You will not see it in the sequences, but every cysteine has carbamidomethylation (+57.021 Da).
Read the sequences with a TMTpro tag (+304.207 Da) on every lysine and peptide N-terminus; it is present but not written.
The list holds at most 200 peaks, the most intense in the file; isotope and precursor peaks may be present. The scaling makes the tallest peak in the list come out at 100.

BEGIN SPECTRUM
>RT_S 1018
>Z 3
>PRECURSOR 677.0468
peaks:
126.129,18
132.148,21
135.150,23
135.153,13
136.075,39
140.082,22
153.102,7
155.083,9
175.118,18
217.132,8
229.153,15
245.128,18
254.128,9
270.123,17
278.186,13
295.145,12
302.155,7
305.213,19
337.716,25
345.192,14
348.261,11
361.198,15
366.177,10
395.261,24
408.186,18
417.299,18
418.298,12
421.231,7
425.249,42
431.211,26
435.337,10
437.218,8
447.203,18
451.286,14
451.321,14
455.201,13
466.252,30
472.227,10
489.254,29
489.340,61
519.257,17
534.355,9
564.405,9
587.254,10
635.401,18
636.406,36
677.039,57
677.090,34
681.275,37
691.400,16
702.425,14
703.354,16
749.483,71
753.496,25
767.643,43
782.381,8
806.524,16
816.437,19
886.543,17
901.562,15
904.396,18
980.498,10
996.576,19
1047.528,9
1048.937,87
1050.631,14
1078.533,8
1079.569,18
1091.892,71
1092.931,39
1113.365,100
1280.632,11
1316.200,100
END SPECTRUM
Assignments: y1 at 175.118, y2 at 361.198, y3 at 489.254, y3++ at 245.128, y5 at 703.354, y6 at 816.437, y10 at 1280.632, b2 at 489.340, b3 at 636.406, b4 at 749.483, b7 at 1050.631, y3-NH3 at 472.227, y4-NH3 at 587.254, Imm-Y at 136.075, intact tag at 305.213, tag reporter at 126.129, tag reporter at 132.148, tag reporter at 135.150, tag reporter at 135.153
Match: IAFLPFGYLVDQWR (prob. 99%)
Mass error: +1.4 ppm | Matched intensity: 27% | Bonds covered: 9 of 13 | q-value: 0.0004 | From protein: Angiotensin-converting enzyme (ACE, P12821) | Protein positions: 462-475 | Species: Homo sapiens | Measured neutral mass: 2028.119 Da | Order not fixed by the main ion series: I1-A2, P5-G7, V10-D11

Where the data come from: The sample material stems from Homo sapiens. Experimental condition: run type: fraction series; material: spinal cord tissue; extract: high-pH reversed-phase peptide fraction; fraction: 57. Peptides were generated by digestion with trypsin. MS2 spectra: HCD, acquired on Orbitrap Astral.